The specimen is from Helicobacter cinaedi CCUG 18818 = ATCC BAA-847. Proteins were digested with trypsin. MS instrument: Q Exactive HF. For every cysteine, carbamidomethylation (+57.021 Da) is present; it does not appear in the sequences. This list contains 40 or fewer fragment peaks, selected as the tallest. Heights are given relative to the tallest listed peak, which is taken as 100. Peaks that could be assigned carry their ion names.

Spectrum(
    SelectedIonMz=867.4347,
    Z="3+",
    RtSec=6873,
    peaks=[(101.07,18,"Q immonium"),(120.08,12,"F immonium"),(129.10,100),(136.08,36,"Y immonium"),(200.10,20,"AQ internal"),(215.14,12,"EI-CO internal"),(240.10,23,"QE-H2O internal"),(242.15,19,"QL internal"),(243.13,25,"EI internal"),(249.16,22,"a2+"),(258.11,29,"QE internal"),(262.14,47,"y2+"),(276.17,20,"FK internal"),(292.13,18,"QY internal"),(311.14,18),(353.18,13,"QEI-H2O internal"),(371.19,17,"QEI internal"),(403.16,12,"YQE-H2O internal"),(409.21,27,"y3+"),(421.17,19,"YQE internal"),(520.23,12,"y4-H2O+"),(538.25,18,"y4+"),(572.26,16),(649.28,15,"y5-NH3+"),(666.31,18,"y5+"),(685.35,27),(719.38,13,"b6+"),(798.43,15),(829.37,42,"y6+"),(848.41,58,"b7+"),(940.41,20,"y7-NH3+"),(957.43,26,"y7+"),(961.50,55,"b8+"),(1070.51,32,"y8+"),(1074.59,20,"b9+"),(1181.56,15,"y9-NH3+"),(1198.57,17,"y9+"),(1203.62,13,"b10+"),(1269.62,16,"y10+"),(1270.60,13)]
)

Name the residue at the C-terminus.
D, that is, aspartate.

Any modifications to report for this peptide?
No, there is none to report.

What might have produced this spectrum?
YLKDAQEILEQAQLQYQEFKD
Conf.: high

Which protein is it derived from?
Exodeoxyribonuclease VII small subunit (HCBAA847_0166, A0AAI8QFB1), residues 59 to 79.

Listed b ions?
b6, b7, b8, b9 and b10.

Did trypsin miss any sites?
2 in total, after K3 and K20.